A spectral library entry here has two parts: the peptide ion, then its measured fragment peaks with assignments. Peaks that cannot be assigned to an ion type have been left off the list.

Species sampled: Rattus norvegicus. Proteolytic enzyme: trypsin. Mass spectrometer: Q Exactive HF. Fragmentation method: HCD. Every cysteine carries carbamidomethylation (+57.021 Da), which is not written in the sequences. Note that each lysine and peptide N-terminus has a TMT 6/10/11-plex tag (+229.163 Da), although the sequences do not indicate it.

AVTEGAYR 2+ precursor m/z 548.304
112.0873 15 imm. R-NH3
136.0761 30 imm. Y
158.0926 17 y1-NH3
175.1193 100 y1
230.1705 64 tag ion
273.2130 11 a1
301.2069 13 b1
321.1582 7 y2-NH3
466.2423 13 y4
539.2952 14 prec-H2O^2
630.3669 13 b4
758.4312 21 b6
795.3975 8 y7
Certainty: 98%

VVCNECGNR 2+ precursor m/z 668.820
112.0873 14 imm. R-NH3
133.0430 13 imm. C(cam)
158.0928 16 y1-NH3
175.1192 60 y1
230.1707 100 tag ion
272.1367 12 y2-NH3
301.2446 43 a1
329.2396 67 b1
428.3088 39 b2
489.1924 16 y4-NH3
506.2132 38 y4
588.3412 18 b3
659.8184 18 prec-H2O^2
660.3075 55 prec-NH3^2
702.3781 20 b4
749.2959 9 y6
803.4272 13 a5
831.4268 47 b5
909.3362 28 y7
991.4460 12 b6
1008.4001 69 y8
1048.4728 8 b7
1162.5092 23 b8
Certainty: 99%

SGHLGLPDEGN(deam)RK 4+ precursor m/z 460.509
110.0718 100 imm. H
230.1706 31 tag ion
256.1456 31 b3^2
266.6949 10 y2^2
312.6896 9 b4^2
341.1978 45 b5^2
352.7184 9 y4^2
374.2243 21 b2
376.2767 44 y1
417.2384 28 y5^2
474.7587 9 y6^2
483.2918 8 a3
511.2827 54 b3
523.2781 58 y7^2
608.3302 41 y9^2
664.8733 13 y10^2
681.3940 9 b5
Certainty: 95%

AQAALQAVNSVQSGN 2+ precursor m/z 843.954
101.0716 23 imm. Q
133.0610 35 y1
190.0827 18 y2
216.0982 26 int QS
230.1703 45 tag ion
277.1139 20 y3
301.1519 17 int VNS
387.1624 34 y4-H2O
388.1464 19 y4-NH3
405.1730 37 y4
500.3067 18 b3
571.3404 68 b4
684.4279 61 b5
812.4861 74 b6
883.5225 100 b7
982.5905 69 b8
1096.6351 27 b9
1165.6525 18 b10-H2O
1183.6691 24 b10
1264.7214 20 b11-H2O
Certainty: 99%